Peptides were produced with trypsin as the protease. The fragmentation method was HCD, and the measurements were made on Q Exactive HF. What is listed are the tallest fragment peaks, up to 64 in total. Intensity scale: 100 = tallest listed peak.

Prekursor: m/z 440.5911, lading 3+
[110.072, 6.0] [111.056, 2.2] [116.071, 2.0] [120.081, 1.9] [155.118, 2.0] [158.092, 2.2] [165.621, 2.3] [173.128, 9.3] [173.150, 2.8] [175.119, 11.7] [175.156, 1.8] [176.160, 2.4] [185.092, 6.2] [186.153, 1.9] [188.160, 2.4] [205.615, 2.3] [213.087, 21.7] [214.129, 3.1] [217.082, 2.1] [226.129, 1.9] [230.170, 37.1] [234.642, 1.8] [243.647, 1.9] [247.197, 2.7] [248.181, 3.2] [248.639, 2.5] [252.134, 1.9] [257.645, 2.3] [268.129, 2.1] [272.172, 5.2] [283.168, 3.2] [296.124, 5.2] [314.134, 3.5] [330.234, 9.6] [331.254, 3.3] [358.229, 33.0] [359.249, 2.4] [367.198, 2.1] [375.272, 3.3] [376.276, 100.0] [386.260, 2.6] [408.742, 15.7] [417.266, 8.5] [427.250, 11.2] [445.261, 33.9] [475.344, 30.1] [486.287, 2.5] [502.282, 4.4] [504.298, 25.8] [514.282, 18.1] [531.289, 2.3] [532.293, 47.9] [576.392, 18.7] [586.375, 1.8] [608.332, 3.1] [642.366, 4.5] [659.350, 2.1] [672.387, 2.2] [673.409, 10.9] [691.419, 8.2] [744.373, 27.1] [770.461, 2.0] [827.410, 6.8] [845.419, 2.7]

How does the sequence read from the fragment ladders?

Precursor (3+) at m/z 440.5911: neutral mass 1318.751 Da.

The y-ion series, read from the C-terminus, with a start of 19.018 (water plus a proton):
y1 376.276: +357.258 = K(+229.16)
y2 475.344: +99.068 = V
y3 576.392: +101.048 = T
y4 691.419: +115.027 = D
Gap from the last y ion to MH+: 628.34 = an unassigned stretch

The b-ion series, read from the N-terminus, with a start of 1.007 (one proton):
b1 358.229: +357.222 = Q with the terminal +229.16
b2 445.261: +87.032 = S
b3 532.293: +87.032 = S
b5 744.373: +212.080 = perhaps D + P (order unknown)
b6 845.419: +101.046 = T
MH+ - H2O - last b ion: 456.33 = perhaps K(+229.16) + V (order unknown)

Across the two ladders, b 532.293 to the complement of y 691.419: 97.05 = P

Answer: the peptide is [+229.1629]-QSSPDTVK[+229.1629], with calculated mass 1318.750 Da.

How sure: firm
Peak annotations: {"y(1)": 376.276, "b(3)": 532.293, "cleaved tag": 230.170, "b(2)": 445.261, "b(1)": 358.229, "y(2)": 475.344, "b(5)": 744.373, "a(3)": 504.298, "internal-PD": 213.087, "y(3)": 576.392, "b(3)-H2O": 514.282, "b(2)-H2O": 427.250, "y(4)-H2O": 673.409, "a(1)": 330.234, "a(2)": 417.266, "y(4)": 691.419, "b(6)-H2O": 827.410, "internal-SP": 185.092, "internal-PDT-H2O": 296.124, "internal-PDT": 314.134, "b(6)": 845.419, "y(1)-NH3": 359.249, "internal-DT": 217.082, "y(5)-H2O": 770.461}